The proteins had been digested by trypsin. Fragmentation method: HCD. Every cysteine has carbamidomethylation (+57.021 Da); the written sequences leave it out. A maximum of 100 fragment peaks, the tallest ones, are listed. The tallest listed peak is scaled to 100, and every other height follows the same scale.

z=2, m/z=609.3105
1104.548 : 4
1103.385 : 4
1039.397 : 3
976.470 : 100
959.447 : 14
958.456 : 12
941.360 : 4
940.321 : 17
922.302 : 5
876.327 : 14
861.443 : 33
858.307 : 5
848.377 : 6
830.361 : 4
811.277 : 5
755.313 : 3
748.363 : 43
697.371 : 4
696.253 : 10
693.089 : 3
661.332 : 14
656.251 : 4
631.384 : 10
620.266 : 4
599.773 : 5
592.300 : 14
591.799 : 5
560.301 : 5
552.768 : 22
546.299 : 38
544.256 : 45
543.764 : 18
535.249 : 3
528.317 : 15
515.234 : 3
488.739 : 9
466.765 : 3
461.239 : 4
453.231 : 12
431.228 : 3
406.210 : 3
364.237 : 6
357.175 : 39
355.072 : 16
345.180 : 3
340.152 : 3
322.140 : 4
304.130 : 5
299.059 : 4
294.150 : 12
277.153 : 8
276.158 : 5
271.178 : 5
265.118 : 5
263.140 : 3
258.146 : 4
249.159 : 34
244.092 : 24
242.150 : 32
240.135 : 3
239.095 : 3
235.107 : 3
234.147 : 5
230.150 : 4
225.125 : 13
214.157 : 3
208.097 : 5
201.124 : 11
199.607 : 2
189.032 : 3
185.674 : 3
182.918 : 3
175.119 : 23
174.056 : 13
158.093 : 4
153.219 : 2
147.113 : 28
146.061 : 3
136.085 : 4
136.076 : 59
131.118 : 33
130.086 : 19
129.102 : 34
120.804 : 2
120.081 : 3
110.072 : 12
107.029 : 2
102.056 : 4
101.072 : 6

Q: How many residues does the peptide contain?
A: 10 residues.

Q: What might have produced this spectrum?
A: IQDLSDNREK
Estimated confidence: firm, 99%

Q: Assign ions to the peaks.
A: {"101.072": "imm. Q", "102.056": "imm. E", "129.102": "y1-H2O", "130.086": "y1-NH3", "147.113": "y1", "201.124": "int LS", "214.157": "a2", "225.125": "b2-NH3", "242.150": "b2", "244.092": "int QD", "258.146": "y2-H2O", "276.158": "y2", "340.152": "b3-NH3", "357.175": "b3", "431.228": "y7(2+)", "453.231": "b4-NH3", "488.739": "y8(2+)", "543.764": "y9-H2O(2+)", "544.256": "y9-NH3(2+)", "546.299": "y4", "552.768": "y9(2+)", "661.332": "y5", "748.363": "y6", "861.443": "y7", "958.456": "y8-H2O", "959.447": "y8-NH3", "976.470": "y8"}